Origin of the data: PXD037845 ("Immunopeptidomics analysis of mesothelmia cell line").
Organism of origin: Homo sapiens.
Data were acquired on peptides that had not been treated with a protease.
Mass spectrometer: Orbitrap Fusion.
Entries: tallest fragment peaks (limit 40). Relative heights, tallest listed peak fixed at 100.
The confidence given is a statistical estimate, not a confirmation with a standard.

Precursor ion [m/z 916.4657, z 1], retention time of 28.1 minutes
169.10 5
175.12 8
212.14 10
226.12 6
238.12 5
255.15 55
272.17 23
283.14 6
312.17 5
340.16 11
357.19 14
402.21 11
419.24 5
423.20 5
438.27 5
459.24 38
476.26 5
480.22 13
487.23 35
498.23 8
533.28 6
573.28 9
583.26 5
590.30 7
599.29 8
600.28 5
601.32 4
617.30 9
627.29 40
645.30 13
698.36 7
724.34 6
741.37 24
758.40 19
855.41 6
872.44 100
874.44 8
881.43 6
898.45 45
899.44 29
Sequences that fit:
1. GTPAGGGFPR (confidence 99%)
Modified residues: none
Chemical formula: C40H61N13O12
From protein: mRNA decay activator protein ZFP36L1 (ZFP36L1, Q07352)
Measured neutral mass: 915.458 Da
Fragment ions: p-H2O (898.45), b8-H2O (627.29), internal PAGGGF (487.23), p-NH3 (899.44), y8-NH3 (741.37), y2 (272.17), y8 (758.40), b8 (645.30), b7-H2O (480.22), internal PAGGG (340.16), y6-NH3 (573.28), a8 (617.30), b7 (498.23), y1 (175.12), y6 (590.30), b9-H2O (724.34), internal PAGG (283.14), y5 (533.28), internal PAG (226.12), y4 (476.26), b6-H2O (423.20), y3 (419.24), internal PA (169.10)